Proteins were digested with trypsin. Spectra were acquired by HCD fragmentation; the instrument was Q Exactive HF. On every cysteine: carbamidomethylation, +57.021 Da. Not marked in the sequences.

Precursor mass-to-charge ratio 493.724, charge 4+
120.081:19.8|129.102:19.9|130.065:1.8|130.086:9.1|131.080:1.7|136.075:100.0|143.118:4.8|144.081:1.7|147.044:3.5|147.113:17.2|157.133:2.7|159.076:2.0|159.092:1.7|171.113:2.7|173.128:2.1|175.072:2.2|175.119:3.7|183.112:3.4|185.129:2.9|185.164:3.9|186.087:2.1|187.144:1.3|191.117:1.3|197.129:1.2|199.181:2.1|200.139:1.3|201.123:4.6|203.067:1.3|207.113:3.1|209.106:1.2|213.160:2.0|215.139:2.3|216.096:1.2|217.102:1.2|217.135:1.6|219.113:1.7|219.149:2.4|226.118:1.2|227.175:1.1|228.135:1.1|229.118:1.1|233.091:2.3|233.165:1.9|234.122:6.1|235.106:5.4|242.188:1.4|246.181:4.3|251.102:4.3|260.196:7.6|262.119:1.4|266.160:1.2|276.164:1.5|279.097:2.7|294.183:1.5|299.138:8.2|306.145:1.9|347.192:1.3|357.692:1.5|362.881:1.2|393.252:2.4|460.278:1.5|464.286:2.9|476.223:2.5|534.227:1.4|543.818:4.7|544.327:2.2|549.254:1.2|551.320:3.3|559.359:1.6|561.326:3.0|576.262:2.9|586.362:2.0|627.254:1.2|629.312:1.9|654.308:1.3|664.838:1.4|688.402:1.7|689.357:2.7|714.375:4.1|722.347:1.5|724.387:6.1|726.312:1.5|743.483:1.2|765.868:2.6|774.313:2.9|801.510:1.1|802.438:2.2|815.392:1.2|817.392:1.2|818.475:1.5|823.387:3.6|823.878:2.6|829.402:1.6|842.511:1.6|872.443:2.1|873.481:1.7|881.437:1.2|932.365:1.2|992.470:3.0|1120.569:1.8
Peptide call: YYDSDAHKYDYSAFVK
ID confidence: secure
Modified residues: none; Theoretical neutral mass: 1970.8687 Da; Share of listed intensity explained: 61%; Precursor neutral mass: 1970.867 Da; Order taken from the database: none
Marked peaks: 147.113 is y1, 246.181 is y2, 393.252 is y3, 197.129 is y3^2, 464.286 is y4, 551.320 is y5, 276.164 is y5^2, 714.375 is y6, 357.692 is y6^2, 829.402 is y7, 992.470 is y8, 1120.569 is y9, 629.312 is y10^2, 664.838 is y11^2, 722.347 is y12^2, 765.868 is y13^2, 823.387 is y14^2, 549.254 is y14^3, 129.102 is y1-H2O, 130.086 is y1-NH3, 299.138 is a2, 131.080 is SA-CO internal, 159.076 is SA internal, 175.072 is DS-CO internal, 191.117 is AF-CO internal, 203.067 is DS internal, 219.113 is AF internal, 233.091 is YS-H2O internal, 251.102 is YS internal, 266.160 is HK internal, 279.097 is YD internal, 306.145 is SAF internal, 120.081 is Imm-F, 136.075 is Imm-Y